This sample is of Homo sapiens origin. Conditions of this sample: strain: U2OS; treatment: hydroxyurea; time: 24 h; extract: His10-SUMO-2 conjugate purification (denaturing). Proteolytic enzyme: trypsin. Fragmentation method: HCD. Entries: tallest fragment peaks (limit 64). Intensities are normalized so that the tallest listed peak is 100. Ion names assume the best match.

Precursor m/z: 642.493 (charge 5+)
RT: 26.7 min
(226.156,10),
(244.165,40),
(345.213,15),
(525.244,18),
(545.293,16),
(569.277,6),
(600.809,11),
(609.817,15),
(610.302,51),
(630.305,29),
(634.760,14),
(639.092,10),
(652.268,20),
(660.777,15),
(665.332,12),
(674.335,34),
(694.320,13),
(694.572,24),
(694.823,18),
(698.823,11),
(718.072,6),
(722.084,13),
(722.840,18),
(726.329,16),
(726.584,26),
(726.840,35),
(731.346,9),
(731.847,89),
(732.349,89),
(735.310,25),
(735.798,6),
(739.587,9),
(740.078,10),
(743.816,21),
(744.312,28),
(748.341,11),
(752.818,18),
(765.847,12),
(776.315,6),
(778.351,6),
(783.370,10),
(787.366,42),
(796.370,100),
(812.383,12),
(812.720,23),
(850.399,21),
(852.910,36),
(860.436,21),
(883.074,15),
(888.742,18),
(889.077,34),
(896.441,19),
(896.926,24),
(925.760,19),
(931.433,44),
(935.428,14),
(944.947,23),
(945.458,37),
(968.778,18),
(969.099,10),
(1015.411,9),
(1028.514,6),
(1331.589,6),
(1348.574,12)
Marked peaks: 244.165: y2 +PK; 345.213: y3 +T; 732.349: y6 +EEE; 860.436: y7 +K; 545.293: y9++ +TK; 609.817: y10++ +E; 674.335: y11++ +E; 731.847: y12++ +D; 796.370: y13++ +E; 852.910: y14++ +L; 896.441: y15++ +S; 944.947: y16++ +P; 630.305: y16+++; 783.370: y20+++; 812.383: y21+++ +S; 850.399: y22+++ +N; 888.742: y23+++ +D; 931.433: y24+++ +Q; 660.777: b12++; 752.818: b14++ +PS; 226.156: y2-H2O; 600.809: y10-H2O++; 665.332: y11-H2O++; 722.840: y12-H2O++; 787.366: y13-H2O++; 652.268: b12-NH3++; 743.816: b14-H2O++; 744.312: b14-NH3++; 639.092: parent-NH3^5; 812.720: y21+++ 13C; 889.077: y23+++ 13C
Match: NSSQQDNSSRESPSLEDEETKKEEETPK (confidence 99%)
Modifications: none
Explained intensity: 63%
Bond coverage: 17 of 27
Protein's organism: Homo sapiens
Residues whose order the peaks leave open: N1-Q4, S9-S12, T20-K21, P27-K28